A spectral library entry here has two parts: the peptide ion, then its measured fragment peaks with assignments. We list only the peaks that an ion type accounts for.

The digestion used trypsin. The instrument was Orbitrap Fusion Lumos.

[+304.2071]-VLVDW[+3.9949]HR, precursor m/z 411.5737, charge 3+
110.071 209 imm H
175.119 224 y1
243.118 60 y3-NH3 2+
295.151 62 y2-NH3
305.214 235 whole tag
312.174 148 y2
376.287 305 a1
404.282 999 b1
485.224 107 y3-NH3
502.251 308 y3
517.366 621 b2
617.277 456 y4
716.344 158 y5
829.422 54 y6
ID confidence: strong